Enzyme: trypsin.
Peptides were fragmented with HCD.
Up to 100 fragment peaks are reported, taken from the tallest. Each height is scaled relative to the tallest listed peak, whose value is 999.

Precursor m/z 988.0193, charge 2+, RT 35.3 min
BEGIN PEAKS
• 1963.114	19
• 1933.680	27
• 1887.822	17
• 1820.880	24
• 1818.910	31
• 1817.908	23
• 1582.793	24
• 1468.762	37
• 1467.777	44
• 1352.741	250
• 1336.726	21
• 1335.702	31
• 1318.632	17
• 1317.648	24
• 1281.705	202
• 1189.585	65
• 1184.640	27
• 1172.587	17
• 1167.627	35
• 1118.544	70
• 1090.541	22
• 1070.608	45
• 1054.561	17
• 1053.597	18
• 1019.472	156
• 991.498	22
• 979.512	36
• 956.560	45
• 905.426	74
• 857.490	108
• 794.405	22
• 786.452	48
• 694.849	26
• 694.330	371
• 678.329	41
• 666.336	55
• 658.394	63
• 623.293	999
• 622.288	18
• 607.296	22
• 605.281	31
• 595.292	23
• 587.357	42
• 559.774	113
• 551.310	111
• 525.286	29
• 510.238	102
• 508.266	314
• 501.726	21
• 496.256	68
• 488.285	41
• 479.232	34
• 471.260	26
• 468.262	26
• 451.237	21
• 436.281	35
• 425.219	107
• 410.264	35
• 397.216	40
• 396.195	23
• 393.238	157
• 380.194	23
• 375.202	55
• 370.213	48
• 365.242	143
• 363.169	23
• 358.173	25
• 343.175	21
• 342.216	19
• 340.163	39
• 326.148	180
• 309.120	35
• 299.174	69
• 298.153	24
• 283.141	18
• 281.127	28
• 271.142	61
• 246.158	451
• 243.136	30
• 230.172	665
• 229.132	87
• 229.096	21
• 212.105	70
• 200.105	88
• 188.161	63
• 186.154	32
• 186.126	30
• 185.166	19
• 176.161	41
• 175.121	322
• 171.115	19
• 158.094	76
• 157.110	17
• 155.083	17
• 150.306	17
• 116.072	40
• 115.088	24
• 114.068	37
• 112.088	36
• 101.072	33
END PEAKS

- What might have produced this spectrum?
  (+229.16)-YDDAPNNVAQAVIEAR (99%)

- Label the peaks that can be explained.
  175.121 y1 +R
246.158 y2 +A
375.202 y3 +E
488.285 y4 +I
587.357 y5 +V
658.394 y6 +A
786.452 y7 +Q
857.490 y8 +A
956.560 y9 +V
1070.608 y10 +N
1184.640 y11 +N
1281.705 y12 +P
1352.741 y13 +A
1467.777 y14 +D
1582.793 y15 +D
393.238 b1 +(+229.16)-Y
508.266 b2 +D
623.293 b3 +D
694.330 b4 +A
905.426 b6 +PN
1019.472 b7 +N
1118.544 b8 +V
1189.585 b9 +A
1317.648 b10 +Q
157.110 y1-H2O
158.094 y1-NH3
229.132 y2-NH3
358.173 y3-NH3
471.260 y4-NH3
1167.627 y11-NH3
1335.702 y13-NH3
605.281 b3-H2O
365.242 a1
595.292 a3
666.336 a4
1090.541 a8
979.512 p-NH3++
171.115 int VA
200.105 int AQ
212.105 int PN
229.096 int NN
243.136 int IE
271.142 int AQA
283.141 int APN
299.174 int VAQ
326.148 int PNN
370.213 int VAQA
425.219 int PNNV
496.256 int PNNVA
101.072 imm Q
112.088 imm R-NH3
230.172 tag ion

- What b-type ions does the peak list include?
  b1, b2, b3, b4, b6, b7, b8, b9 and b10.

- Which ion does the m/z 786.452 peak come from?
  The peak at m/z 786.452 comes from y7, that is, the last 7 residues (QAVIEAR), charge 1+.

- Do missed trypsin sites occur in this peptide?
  None.